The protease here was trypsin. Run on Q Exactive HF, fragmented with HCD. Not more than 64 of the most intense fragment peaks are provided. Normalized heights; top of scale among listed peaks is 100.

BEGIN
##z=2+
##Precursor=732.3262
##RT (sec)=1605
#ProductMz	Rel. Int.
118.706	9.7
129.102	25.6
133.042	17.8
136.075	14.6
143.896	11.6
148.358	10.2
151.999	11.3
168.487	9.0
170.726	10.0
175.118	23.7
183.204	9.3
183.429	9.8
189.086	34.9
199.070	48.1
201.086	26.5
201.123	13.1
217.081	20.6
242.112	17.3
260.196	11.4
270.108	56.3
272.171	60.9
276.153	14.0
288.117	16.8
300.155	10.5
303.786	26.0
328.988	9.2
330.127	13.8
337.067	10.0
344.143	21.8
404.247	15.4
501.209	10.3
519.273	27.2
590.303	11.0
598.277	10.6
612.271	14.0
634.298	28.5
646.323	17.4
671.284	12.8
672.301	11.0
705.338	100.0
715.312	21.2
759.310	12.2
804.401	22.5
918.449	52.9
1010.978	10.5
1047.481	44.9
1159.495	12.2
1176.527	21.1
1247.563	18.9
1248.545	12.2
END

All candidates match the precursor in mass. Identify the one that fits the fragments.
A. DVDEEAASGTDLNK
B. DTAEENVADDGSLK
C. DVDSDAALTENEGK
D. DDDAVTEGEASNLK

Answer B: DTAEENVADDGSLK.

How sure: 99%
What each peak is:
  129.102 y1-H2O
  189.086 a2
  199.070 b2-H2O
  201.086 internal AE
  201.123 internal SL
  217.081 b2
  260.196 y2
  270.108 b3-H2O
  288.117 b3
  330.127 internal AEE
  404.247 y4
  519.273 y5
  634.298 y6
  705.338 y7
  759.310 b7
  804.401 y8
  918.449 y9
  1047.481 y10
  1159.495 y11-NH3
  1176.527 y11
  1247.563 y12